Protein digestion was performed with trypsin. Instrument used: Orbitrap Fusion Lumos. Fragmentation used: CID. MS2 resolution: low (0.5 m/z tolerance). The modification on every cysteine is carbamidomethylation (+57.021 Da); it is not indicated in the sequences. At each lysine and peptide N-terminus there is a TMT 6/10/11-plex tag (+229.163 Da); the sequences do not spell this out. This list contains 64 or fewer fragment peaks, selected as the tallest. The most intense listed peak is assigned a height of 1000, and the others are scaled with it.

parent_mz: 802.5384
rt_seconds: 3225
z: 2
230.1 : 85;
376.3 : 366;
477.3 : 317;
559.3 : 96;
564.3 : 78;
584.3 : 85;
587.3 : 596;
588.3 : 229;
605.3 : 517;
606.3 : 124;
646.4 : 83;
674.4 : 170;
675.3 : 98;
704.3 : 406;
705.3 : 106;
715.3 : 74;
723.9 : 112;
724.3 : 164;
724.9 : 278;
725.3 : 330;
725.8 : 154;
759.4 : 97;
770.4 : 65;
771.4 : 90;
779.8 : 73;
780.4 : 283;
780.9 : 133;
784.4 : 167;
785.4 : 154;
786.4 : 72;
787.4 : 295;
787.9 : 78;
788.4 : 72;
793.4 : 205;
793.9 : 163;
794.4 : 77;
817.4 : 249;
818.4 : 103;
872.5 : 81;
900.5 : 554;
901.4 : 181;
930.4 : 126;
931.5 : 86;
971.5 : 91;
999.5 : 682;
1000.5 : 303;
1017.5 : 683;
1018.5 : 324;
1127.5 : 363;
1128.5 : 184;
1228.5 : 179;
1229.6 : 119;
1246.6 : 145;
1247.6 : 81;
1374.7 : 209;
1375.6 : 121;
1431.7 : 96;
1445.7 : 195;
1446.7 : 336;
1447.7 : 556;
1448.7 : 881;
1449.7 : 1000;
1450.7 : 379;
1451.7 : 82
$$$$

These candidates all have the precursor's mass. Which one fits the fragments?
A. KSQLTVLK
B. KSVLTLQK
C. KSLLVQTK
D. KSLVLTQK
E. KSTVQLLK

KSLLVQTK, listed as C. b and y ions matched: 7 for A, 6 for B, 15 for C, 10 for D and 6 for E.

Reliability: very high
What each peak is: 1017.5 = y(7), 999.5 = b(5), 587.3 = b(1), 900.5 = b(4), 605.3 = y(3), 704.3 = y(4), 376.3 = y(1), 1127.5 = b(6), 1018.5 = y(7) 13C, 477.3 = y(2), 1000.5 = b(5) 13C, 787.4 = b(3), 817.4 = y(5), 588.3 = b(1) 13C, 793.4 = prec-H2O++, 1128.5 = b(6) 13C, 901.4 = b(4) 13C, 674.4 = b(2), 930.4 = y(6), 606.3 = y(3) 13C, 705.3 = y(4) 13C, 818.4 = y(5) 13C, 675.3 = b(2) 13C, 759.4 = a(3), 559.3 = a(1), 931.5 = y(6) 13C, 646.4 = a(2), 872.5 = a(4), 564.3 = b(6)++, 770.4 = b(3)-NH3